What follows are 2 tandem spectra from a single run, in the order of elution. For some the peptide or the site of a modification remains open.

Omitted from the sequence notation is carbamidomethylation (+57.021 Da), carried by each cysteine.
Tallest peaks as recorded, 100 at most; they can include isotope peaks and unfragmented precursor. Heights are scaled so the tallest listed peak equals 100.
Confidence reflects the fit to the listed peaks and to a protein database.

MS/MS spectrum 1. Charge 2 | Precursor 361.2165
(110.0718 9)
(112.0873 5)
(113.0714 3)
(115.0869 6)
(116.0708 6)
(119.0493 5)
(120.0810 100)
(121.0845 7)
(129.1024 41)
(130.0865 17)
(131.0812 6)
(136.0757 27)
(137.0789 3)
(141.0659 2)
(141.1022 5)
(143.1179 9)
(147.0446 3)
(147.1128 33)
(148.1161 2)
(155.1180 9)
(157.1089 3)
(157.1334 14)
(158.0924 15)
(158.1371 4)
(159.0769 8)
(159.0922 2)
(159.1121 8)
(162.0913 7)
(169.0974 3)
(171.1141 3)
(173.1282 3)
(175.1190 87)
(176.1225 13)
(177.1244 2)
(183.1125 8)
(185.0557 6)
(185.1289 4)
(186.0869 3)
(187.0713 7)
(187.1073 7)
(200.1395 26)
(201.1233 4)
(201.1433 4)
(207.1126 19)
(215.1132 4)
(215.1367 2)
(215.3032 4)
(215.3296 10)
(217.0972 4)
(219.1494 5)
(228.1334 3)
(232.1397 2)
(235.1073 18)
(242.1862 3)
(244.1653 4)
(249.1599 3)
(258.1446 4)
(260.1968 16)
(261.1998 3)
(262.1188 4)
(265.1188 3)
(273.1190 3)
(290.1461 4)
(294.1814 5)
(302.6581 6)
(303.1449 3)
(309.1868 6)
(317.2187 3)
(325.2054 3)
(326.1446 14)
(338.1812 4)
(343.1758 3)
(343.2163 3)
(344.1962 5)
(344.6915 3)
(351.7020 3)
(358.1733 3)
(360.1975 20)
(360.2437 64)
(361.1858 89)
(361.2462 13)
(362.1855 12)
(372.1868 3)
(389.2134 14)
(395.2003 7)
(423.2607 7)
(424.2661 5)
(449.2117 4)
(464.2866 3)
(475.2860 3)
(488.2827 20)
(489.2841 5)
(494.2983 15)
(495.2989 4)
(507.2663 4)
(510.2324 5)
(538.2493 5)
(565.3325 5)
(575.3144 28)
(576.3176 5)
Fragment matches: none made
Putative peptide: unidentified
Precursor neutral mass: 720.418 Da

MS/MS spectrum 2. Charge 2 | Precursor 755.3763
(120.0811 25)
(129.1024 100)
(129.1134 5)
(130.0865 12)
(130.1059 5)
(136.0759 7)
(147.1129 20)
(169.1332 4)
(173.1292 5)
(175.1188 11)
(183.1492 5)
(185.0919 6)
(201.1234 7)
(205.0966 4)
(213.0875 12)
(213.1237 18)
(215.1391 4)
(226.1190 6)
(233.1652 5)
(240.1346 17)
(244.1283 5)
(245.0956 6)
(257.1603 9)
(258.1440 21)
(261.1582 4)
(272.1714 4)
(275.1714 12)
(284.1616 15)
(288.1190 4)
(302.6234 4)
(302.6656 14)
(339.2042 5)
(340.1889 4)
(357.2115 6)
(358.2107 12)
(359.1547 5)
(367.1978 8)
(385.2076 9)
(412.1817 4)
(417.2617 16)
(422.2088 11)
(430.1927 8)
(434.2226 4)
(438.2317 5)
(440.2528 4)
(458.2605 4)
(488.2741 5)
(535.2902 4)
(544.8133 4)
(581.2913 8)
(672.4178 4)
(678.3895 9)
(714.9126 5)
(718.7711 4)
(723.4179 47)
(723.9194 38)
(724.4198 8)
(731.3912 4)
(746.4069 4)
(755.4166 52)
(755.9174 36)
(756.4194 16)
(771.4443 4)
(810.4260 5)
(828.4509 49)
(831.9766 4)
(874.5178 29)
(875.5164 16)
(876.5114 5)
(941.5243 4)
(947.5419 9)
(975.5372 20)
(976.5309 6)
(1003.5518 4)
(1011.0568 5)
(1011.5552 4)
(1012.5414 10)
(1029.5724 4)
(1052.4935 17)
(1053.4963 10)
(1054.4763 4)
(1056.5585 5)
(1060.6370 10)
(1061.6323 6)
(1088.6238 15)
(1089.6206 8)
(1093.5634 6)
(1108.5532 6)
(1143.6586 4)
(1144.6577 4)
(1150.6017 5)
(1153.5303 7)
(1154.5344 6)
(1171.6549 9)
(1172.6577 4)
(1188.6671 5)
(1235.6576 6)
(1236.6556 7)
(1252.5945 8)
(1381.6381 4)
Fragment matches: y1 at 175.1188, y8 at 1052.4935, y9 at 1153.5303, y10 at 1252.5945, y11 at 1381.6381, b2 at 258.1440, b3 at 357.2115, b4 at 458.2605, b2-H2O at 240.1346, b3-H2O at 339.2042, b3-NH3 at 340.1889, b4-H2O at 440.2528, imm(F) at 120.0811, imm(R) at 129.1134, y8 13C at 1053.4963, y9 13C at 1154.5344
Putative peptide: KEVTPEMLEFMR
Estimated confidence: 75%
Other candidates: something unlisted (confidence 25%)
Precursor neutral mass: 1508.738 Da

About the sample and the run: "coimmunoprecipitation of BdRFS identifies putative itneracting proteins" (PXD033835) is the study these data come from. Organism: Brachypodium distachyon. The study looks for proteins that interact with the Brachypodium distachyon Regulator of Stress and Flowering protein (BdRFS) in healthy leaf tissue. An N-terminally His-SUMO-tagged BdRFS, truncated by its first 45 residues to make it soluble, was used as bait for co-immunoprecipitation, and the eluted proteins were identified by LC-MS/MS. Sample details: material: leaf; health: healthy; extract: co-immunoprecipitation eluate, in-gel trypsin digest. The proteins had been digested by trypsin. Precursors were fragmented using HCD; instrument: Q Exactive HF.